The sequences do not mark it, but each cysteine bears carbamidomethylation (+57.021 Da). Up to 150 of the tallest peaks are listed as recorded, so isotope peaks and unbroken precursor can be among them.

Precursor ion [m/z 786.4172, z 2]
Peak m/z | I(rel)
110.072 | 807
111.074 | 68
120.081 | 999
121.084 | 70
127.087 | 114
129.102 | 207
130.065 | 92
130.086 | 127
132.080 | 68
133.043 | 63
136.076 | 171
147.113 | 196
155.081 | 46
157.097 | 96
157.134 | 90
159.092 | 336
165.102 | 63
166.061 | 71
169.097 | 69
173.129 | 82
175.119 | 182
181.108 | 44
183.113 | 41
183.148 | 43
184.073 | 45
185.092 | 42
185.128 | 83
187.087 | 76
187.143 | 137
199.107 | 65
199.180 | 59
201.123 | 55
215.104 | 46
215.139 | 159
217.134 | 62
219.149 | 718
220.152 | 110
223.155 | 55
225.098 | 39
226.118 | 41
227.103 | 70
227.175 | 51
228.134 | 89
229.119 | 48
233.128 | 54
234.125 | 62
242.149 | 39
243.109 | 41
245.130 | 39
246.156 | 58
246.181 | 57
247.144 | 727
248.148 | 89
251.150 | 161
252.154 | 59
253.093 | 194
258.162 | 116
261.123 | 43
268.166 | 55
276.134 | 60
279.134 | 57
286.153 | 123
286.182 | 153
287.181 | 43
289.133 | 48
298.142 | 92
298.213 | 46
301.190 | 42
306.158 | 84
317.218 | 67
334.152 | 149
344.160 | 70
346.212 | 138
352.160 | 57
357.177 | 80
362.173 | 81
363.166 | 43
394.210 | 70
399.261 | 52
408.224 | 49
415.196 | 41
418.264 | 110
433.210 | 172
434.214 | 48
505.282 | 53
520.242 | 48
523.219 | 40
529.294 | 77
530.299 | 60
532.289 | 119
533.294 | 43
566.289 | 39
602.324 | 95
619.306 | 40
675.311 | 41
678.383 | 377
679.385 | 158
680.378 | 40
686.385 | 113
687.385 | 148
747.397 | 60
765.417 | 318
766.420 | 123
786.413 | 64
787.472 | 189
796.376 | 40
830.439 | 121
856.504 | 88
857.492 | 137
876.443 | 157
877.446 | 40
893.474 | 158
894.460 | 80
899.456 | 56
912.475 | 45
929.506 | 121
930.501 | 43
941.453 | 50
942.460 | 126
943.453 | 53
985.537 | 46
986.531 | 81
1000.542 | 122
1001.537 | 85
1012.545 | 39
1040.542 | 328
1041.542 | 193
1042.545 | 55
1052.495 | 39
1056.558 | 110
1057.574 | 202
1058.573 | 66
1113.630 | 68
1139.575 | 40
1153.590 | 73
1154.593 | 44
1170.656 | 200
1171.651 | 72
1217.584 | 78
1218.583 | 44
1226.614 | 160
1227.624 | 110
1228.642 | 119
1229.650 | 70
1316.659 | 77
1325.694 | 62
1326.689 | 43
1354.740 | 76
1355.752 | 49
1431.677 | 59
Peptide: FVVWFQSPYTAVK, near certain
PTMs: none | Chemical formula: C79H110N16O18 | Mass error: +0.9 ppm | Matched intensity: 47% | Bonds covered: 10 of 12
Explained peaks: immonium F at 120.081, immonium F iso1 at 121.084, y1-H2O at 129.102, y1-NH3 at 130.086, immonium Y at 136.076, y1 at 147.113, internal-SP-CO at 157.097, immonium W at 159.092, internal-SP at 185.092, a2 at 219.149, a2 iso1 at 220.152, internal-PY-CO at 233.128, y2 at 246.181, b2 at 247.144, b2 iso1 at 248.148, internal-VW-CO at 258.162, internal-PY at 261.123, internal-FQ at 276.134, internal-VW at 286.153, y3 at 317.218, internal-PYT-H2O at 344.160, b3 at 346.212, internal-PYT at 362.173, internal-FQS at 363.166, y4 at 418.264, internal-PYTA at 433.210, internal-PYTA iso1 at 434.214, b4 at 532.289, b4 iso1 at 533.294, y6 at 678.383, y6 iso1 at 679.385, y7-H2O at 747.397, y7 at 765.417, y7 iso1 at 766.420, precursor++ at 786.413, b7-H2O at 876.443, b7-H2O iso1 at 877.446, y8 at 893.474, b7 at 894.460, y9 at 1040.542, y9 iso1 at 1041.542, y9 iso2 at 1042.545, y10 at 1226.614, y10 iso1 at 1227.624, y11 at 1325.694, y11 iso1 at 1326.689

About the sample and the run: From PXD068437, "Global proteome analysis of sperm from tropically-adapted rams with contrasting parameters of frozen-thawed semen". Organism: Ovis aries. Label-free shotgun proteomics of sperm from tropically adapted hair rams classified as high or low semen freezability based on the loss of post-thaw motility. Each ram contributed two pooled sperm samples, from odd- and even-numbered collection days, each run in technical duplicate. The aim was to find proteins linked to sperm cryotolerance. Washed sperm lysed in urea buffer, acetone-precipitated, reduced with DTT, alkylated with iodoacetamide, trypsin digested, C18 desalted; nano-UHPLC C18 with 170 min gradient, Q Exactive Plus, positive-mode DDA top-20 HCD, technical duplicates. Recorded for this sample: strain: hair sheep. The digest was prepared with trypsin. Instrument = Q Exactive Plus.